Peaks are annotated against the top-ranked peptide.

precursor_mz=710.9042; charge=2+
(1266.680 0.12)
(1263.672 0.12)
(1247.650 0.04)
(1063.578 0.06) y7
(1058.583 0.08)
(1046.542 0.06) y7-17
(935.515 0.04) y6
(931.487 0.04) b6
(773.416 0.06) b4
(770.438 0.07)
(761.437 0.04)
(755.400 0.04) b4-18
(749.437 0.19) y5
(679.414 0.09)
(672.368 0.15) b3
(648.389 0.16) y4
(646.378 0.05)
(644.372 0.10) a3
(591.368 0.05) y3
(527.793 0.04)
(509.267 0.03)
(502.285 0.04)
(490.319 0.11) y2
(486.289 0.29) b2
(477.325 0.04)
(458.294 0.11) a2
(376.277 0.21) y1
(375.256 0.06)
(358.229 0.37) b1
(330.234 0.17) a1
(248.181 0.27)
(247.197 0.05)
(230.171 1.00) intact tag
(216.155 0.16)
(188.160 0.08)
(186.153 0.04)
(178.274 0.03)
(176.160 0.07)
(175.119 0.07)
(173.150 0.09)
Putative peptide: [TMT6plex]-QQWTGTNK[TMT6plex]
Match probability: 99%
Alternatives: none found
Modified residues: a TMT 6/10/11-plex tag on the N-terminus and a TMT 6/10/11-plex tag on K8
Molecular formula: C57[13C]8H103N15[15N]2O18
Mass error: +4.4 ppm
Share of listed intensity explained: 66%
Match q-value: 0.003
Protein: Microtubule-associated protein 1B (Map1b, P14873)
Organism: Mus musculus
Measured neutral mass: 1419.794 Da
Specificity: one end was not made by the enzyme
Residues whose order the peaks leave open: none

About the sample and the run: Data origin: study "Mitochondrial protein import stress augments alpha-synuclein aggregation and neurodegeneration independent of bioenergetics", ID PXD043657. Source organism: Mus musculus. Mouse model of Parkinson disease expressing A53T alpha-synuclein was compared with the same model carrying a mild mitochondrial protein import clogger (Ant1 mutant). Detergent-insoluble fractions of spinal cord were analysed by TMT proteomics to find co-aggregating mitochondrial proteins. The enzyme used for digestion was trypsin. Spectra from Orbitrap Fusion Lumos.